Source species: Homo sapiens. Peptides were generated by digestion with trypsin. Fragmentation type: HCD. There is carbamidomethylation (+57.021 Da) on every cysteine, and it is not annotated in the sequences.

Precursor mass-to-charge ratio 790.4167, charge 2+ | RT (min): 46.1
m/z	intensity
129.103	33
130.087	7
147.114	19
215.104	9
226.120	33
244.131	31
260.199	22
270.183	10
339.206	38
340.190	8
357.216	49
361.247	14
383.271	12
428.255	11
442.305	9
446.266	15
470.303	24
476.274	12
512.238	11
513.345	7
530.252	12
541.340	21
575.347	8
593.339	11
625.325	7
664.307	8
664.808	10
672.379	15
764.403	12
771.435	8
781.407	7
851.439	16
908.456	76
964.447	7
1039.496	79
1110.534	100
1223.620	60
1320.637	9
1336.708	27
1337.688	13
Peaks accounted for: y1 +K 147.114; y2 +I 260.199; y4 +GE 446.266; y5 +F 593.339; y7 +GN 764.403; y8 +S 851.439; y9 +G 908.456; y10 +M 1039.496; y11 +A 1110.534; y12 +L 1223.620; y13 +L 1336.708; b2 +DK 244.131; b3 +L 357.216; b4 +L 470.303; b5 +A 541.340; b6 +M 672.379; b13 1320.637; y1-H2O 129.103; y1-NH3 130.087; y4-H2O 428.255; b2-H2O 226.120; b3-H2O 339.206; b3-NH3 340.190; a4 442.305; a5 513.345; precursor-H2O²⁺ 781.407
Matches:
1. DKLLAMGSGNFGEIK (0.99)
Mods: none; Chemical formula: C69H114N18O22S; Theoretical neutral mass: 1578.8076 Da; Backbone bonds with an ion: 11 of 14